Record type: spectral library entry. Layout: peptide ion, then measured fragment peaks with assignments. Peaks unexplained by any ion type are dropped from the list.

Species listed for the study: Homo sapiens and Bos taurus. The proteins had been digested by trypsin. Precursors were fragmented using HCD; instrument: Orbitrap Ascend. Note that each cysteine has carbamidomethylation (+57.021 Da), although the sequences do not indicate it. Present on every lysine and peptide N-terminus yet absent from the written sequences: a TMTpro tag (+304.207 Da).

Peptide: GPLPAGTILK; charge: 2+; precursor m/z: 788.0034
"305.2109","45" <whole tag>
"362.2337","36" <b(1)>
"451.3173","79" <y(1)>
"564.4012","32" <y(2)>
"572.3640","84" <b(3)>
"835.5474","29" <y(5)>
"1003.6464","100" <y(7)>
"1124.6877","23" <b(9)>
"1213.7588","27" <y(9)>
Assignment confidence: firm

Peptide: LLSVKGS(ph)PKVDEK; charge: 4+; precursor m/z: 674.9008
"305.2116","16" <whole tag>
"418.2950","12" <b(1)>
"451.3156","24" <y(1)>
"531.3780","7" <b(2)>
"575.3902","5" <b(5)^2>
"580.3569","16" <y(2)>
"603.9016","6" <b(6)^2>
"635.0518","9" <b(9)^3>
"638.4108","56" <b(7)-H3PO4^2>
"650.4081","100" <parent-H3PO4^4>
"650.6589","98" <parent-H3PO4^4+i>
"662.4037","77" <y(6)^2>
"670.3986","7" <parent-H2O^4>
"670.6504","8" <parent-NH3^4>
"695.3835","8" <y(3)>
"706.4180","6" <b(11)^3>
"794.4509","9" <y(4)>
Assignment confidence: firm

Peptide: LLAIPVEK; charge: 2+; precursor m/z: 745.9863
"305.2103","13" <whole tag>
"418.2900","28" <b(1)>
"451.3146","20" <y(1)>
"531.3787","28" <b(2)>
"580.3599","11" <y(2)>
"602.4184","46" <b(3)>
"715.4946","75" <b(4)>
"776.4774","100" <y(4)>
"889.5547","18" <y(5)>
"960.5986","18" <y(6)>
"1073.6788","15" <y(7)>
Assignment confidence: firm

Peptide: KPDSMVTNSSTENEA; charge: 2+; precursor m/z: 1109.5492
"226.0810","5" <int. EN-H2O>
"244.0921","9" <int. EN>
"305.2114","7" <whole tag>
"563.2343","5" <y(5)>
"675.3815","5" <b(7)-H2O^2>
"684.3856","8" <b(7)^2>
"709.5189","8" <a(1)>
"737.5125","71" <b(1)>
"741.4067","19" <b(8)^2>
"775.9308","6" <b(9)-H2O^2>
"784.9211","26" <b(9)^2>
"819.4391","17" <b(10)-H2O^2>
"819.9300","10" <b(10)-NH3^2>
"828.4370","25" <b(10)^2>
"869.9634","20" <b(11)-H2O^2>
"870.4543","13" <b(11)-NH3^2>
"878.9689","18" <b(11)^2>
"934.4809","15" <b(12)-H2O^2>
"943.4899","57" <b(12)^2>
"949.5898","37" <b(3)>
"952.4030","6" <y(9)>
"1000.5061","40" <b(13)^2>
"1056.5035","13" <b(14)-NH3^2>
"1065.0240","80" <b(14)^2>
"1100.5333","29" <parent-H2O^2>
"1101.0402","100" <parent-NH3^2>
"1167.6559","17" <b(5)>
"1266.7290","28" <b(6)>
"1655.8860","6" <b(10)>
Assignment confidence: firm